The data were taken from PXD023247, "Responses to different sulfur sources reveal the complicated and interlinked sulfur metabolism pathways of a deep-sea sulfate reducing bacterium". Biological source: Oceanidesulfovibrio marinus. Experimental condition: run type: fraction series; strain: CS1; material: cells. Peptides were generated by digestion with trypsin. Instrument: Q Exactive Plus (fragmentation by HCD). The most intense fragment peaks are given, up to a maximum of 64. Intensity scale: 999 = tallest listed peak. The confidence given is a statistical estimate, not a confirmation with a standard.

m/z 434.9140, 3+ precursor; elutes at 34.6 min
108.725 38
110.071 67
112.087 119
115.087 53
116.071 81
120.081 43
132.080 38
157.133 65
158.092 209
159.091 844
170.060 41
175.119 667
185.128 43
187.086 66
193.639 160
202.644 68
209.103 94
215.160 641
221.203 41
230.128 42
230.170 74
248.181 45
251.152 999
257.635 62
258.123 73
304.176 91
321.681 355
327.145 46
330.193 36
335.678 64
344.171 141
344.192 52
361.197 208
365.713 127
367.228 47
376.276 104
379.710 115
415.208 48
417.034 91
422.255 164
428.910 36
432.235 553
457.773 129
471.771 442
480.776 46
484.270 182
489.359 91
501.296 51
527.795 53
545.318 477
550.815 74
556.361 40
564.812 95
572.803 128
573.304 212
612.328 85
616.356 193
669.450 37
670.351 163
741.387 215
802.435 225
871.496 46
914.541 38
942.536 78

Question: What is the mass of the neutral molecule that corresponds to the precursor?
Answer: 1301.720 Da, from (m/z − 1.00728) × 3.

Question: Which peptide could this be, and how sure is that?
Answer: (tmt)-RDWALAWR
Estimated probability: 0.99

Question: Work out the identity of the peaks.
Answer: 112.087 (imm. R-NH3); 157.133 (int AL-CO); 158.092 (y1-NH3); 159.091 (imm. W); 175.119 (y1); 185.128 (int AL); 193.639 (b1++); 230.128 (int WA-CO); 230.170 (cleaved tag); 251.152 (b2++); 258.123 (int WA); 335.678 (b3-NH3++); 344.171 (y2-NH3); 344.192 (b3++); 361.197 (y2); 379.710 (b4++); 415.208 (y3-NH3); 428.910 (precursor-H2O+++); 432.235 (y3); 471.771 (b6++); 484.270 (b2-NH3); 501.296 (b2); 545.318 (y4); 564.812 (b7++); 616.356 (y5); 670.351 (b3-NH3); 741.387 (b4-NH3); 802.435 (y6); 871.496 (b5); 914.541 (a6); 942.536 (b6)

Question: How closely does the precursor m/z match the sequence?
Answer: Calculated m/z 434.9138 implies an error of +0.5 ppm.